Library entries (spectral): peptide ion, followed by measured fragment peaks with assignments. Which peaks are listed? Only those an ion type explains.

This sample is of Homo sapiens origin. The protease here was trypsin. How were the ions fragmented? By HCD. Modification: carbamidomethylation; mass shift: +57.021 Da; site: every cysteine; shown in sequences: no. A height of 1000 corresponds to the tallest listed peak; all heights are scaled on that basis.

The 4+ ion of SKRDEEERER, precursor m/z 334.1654
102.055 = 327 <Imm-E>
112.087 = 515 <Imm-R-NH3>
157.108 = 58 <y1-H2O>
158.092 = 171 <y1-NH3>
175.119 = 757 <y1>
186.620 = 60 <b3²⁺>
230.634 = 159 <y3²⁺>
244.134 = 312 <b4²⁺>
286.149 = 189 <y2-H2O>
295.156 = 1000 <y4²⁺>
304.158 = 181 <y2>
359.677 = 201 <y5²⁺>
373.509 = 343 <y8³⁺>
400.227 = 80 <int(KRD)>
415.193 = 172 <y6-H2O²⁺>
416.209 = 484 <y9³⁺>
424.196 = 474 <y6²⁺>
443.235 = 60 <y3-NH3>
481.713 = 74 <y7²⁺>
530.221 = 68 <int(RDEE)>
Match confidence: secure, 99%

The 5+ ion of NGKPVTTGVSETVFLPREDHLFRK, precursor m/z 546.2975
189.087 = 306 <int(SE-CO)>
197.129 = 88 <int(PV)>
201.123 = 100 <int(VT)>
217.082 = 356 <int(SE)>
280.165 = 91 <int(PVT-H2O)>
283.139 = 128 <b3-NH3>
298.176 = 70 <int(PVT)>
300.119 = 187 <int(SET-H2O)>
318.130 = 183 <int(SET)>
450.284 = 83 <y3>
496.287 = 138 <b5>
519.628 = 68 <y12³⁺>
553.308 = 101 <y13³⁺>
563.368 = 67 <y4>
579.326 = 82 <b6-H2O>
590.320 = 76 <y9-H2O²⁺>
597.334 = 158 <b6>
599.328 = 365 <y9²⁺>
625.336 = 74 <y15³⁺>
655.867 = 247 <y10²⁺>
700.424 = 269 <y5>
720.395 = 87 <y11-H2O²⁺>
729.404 = 1000 <y11²⁺>
755.406 = 322 <b8>
778.939 = 359 <y12²⁺>
798.423 = 146 <y6-NH3>
820.956 = 62 <y13-NH3²⁺>
829.464 = 595 <y13²⁺>
893.989 = 107 <y14²⁺>
937.501 = 312 <y15²⁺>
Match confidence: secure, 99%

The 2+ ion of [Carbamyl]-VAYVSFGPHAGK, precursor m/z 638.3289
120.081 = 218 <Imm-F>
129.102 = 288 <y1-H2O>
130.087 = 143 <y1-NH3>
136.076 = 614 <Imm-Y>
143.082 = 423 <b1>
147.113 = 226 <y1>
204.135 = 84 <y2>
207.112 = 107 <int(AY-CO)>
214.119 = 707 <b2>
235.109 = 91 <int(AY)>
275.171 = 69 <y3>
334.176 = 73 <int(AYV)>
349.187 = 123 <a3>
377.182 = 343 <b3>
509.286 = 135 <y5>
566.306 = 315 <y6>
696.342 = 68 <y7-NH3>
713.374 = 292 <y7>
782.392 = 61 <y8-H2O>
800.405 = 1000 <y8>
899.473 = 579 <y9>
1062.538 = 203 <y10>
1133.575 = 186 <y11>
Match confidence: secure, 99%

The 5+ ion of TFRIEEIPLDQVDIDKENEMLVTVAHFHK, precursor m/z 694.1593
243.134 = 37 <int(IE)>
244.093 = 83 <int(DQ)>
266.162 = 30 <y2-H2O>
284.172 = 61 <y2>
285.135 = 31 <int(HF)>
326.171 = 127 <int(PLD)>
388.701 = 62 <b6²⁺>
420.230 = 41 <y7²⁺>
431.244 = 122 <y3>
454.230 = 87 <int(PLDQ)>
469.766 = 36 <y8²⁺>
528.282 = 31 <int(RIEE)>
553.298 = 70 <int(PLDQV)>
568.300 = 84 <y4>
639.336 = 130 <y5>
647.352 = 107 <b5>
668.325 = 76 <int(PLDQVD)>
738.407 = 95 <y6>
748.403 = 119 <a6>
776.394 = 1000 <b6>
790.057 = 35 <y20³⁺>
839.453 = 304 <y7>
860.106 = 89 <y22³⁺>
861.488 = 104 <a7>
871.462 = 30 <b7-H2O>
889.479 = 572 <b7>
899.453 = 44 <y15²⁺>
938.523 = 166 <y8>
1013.507 = 61 <y17²⁺>
1051.609 = 95 <y9>
1182.649 = 39 <y10>
1184.596 = 50 <y20²⁺>
1214.644 = 32 <b10>
Match confidence: secure, 99%